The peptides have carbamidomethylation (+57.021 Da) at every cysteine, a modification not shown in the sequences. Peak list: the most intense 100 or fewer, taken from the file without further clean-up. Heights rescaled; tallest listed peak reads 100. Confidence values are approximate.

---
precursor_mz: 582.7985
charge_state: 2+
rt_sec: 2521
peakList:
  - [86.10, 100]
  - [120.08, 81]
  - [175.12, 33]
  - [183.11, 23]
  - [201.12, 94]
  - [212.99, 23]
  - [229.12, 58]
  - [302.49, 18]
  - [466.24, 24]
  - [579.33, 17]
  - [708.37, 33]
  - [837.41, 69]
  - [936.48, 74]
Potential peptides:
1) EVVEELYQR, probability 99%
Modifications: none; Precursor error: +0.2 ppm; Cleavages seen: 6 of 8; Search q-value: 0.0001; Neutral mass: 1163.582 Da
Assignments: 86.10 (Imm-L/I), 175.12 (y1), 201.12 (a2), 229.12 (b2), 466.24 (y3), 579.33 (y4), 708.37 (y5), 837.41 (y6), 936.48 (y7)

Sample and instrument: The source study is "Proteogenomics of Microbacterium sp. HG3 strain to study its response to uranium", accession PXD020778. The sample is from Microbacterium sp. Sample conditions: strain: HG3. The protease here was trypsin. Instrument: Q Exactive HF.